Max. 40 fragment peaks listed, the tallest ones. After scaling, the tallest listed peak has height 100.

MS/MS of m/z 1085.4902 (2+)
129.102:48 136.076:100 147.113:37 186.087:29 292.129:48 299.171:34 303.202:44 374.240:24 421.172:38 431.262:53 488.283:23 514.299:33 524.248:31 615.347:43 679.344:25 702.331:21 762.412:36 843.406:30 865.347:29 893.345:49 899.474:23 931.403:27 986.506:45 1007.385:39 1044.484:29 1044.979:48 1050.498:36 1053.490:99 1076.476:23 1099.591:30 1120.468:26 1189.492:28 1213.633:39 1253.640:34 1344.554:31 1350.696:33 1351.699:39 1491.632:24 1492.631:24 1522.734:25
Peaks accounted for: 129.10 -> y1-H2O, 136.08 -> Y immonium, 147.11 -> y1, 186.09 -> internal GAG, 292.13 -> b3, 303.20 -> y3, 374.24 -> y4, 421.17 -> b4, 431.26 -> y5, 514.30 -> y6-CH4SO, 615.35 -> y7-CH4SO, 679.34 -> y7, 762.41 -> y8-CH4SO, 865.35 -> a8, 893.35 -> b8, 899.47 -> y9-CH4SO, 931.40 -> y17-NH3 2+, 986.51 -> y10-CH4SO, 1007.39 -> b9, 1050.50 -> y10, 1053.49 -> p-CH4SO 2+, 1076.48 -> p-H2O 2+, 1099.59 -> y11-CH4SO, 1120.47 -> b10, 1189.49 -> b11-H2O, 1213.63 -> y12-CH4SO, 1344.55 -> b12, 1350.70 -> y13-CH4SO, 1351.70 -> y13-CH4SO 13C, 1491.63 -> b13, 1492.63 -> b13 13C, 1522.73 -> y15-CH4SO
Best match: AGYEYGDHNLSHFTM(+15.99)GAGVK, very strong
Elemental formula: C95H136N26O31S
Monoisotopic mass: 2168.9586 Da
Error: +3.4 ppm
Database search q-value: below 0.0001
Order not fixed by the main ion series: A1-Y3, Y5-H8, S11-H12, T14-M15, G18-V19

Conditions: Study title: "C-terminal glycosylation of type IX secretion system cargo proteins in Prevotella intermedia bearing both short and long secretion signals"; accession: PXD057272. The sample originates from Prevotella intermedia ATCC 25611 = DSM 20706. The study characterises C-terminal glycosylation and signal cleavage of type IX secretion system cargo proteins in Prevotella intermedia, which carry short or long C-terminal signal domains. Membrane and outer membrane vesicle fractions were partially deglycosylated, separated by SDS-PAGE into gel segments and analysed by LC-MS/MS; culture fluid proteins below 10 kDa were analysed to locate cleavage sites. Proteolysis was carried out with trypsin. Measurements were performed with Orbitrap Fusion Lumos as the instrument.